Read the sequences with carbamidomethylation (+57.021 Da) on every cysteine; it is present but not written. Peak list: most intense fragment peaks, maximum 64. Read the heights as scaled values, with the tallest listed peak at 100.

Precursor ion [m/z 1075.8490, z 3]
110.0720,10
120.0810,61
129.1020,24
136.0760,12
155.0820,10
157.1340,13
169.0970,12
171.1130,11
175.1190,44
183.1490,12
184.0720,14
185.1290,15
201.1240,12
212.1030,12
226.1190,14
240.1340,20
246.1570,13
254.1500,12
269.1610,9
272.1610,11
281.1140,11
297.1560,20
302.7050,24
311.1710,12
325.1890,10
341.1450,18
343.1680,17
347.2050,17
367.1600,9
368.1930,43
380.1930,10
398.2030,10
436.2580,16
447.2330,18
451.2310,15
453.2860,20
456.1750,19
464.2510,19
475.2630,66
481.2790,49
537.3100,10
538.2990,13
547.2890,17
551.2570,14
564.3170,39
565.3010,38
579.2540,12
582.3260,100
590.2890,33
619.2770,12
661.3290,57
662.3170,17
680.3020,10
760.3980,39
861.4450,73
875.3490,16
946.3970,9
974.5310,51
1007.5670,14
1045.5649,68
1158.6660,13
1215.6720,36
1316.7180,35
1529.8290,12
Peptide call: ALS(ph)NITPGADDFSNAAAGGVTGIALTVADQTAR [95%]
Modified residues: phosphorylation on S3
Error: -3.1 ppm
Matched intensity: 65%
Cleavages seen: 16 of 32
Protein's organism: Neurospora crassa
Stretches of unproven order: A1-L2, S3-I5, P7-A17, G18-V20, G22-I23
Interpreted peaks: imm. F 120.0810 | int. PG 155.0820 | a_2 157.1340 | int. GI 171.1130 | y_1 175.1190 | b_2 185.1290 | int. VT 201.1240 | int. PGA 226.1190 | y_2 246.1570 | b_3-H3PO4 254.1500 | int. TGI 272.1610 | int. PGAD 341.1450 | y_3 347.2050 | b_4-H3PO4 368.1930 | int. PGADD 456.1750 | y_4 475.2630 | b_5-H3PO4 481.2790 | a_5 551.2570 | b_5 579.2540 | b_6-H3PO4 582.3260 | y_5 590.2890 | y_6 661.3290 | b_6 680.3020 | y_7 760.3980 | y_8 861.4450 | y_9 974.5310 | y_10 1045.5649 | y_12 1215.6720 | y_13 1316.7180 | y_16 1529.8290

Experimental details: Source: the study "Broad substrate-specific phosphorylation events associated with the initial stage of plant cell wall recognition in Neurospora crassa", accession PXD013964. The sample under study is from Neurospora crassa. The sample: strain: FGSC 2489; genotype: wild type; medium: Vogel's salts, pre-grown on 2% sucrose; treatment: glucomannodextrins; dose: 2 mM; time: 2 minute; extract: IMAC phosphopeptide enrichment. The peptides come from proteins digested with trypsin. Measurements were performed with Q Exactive as the instrument.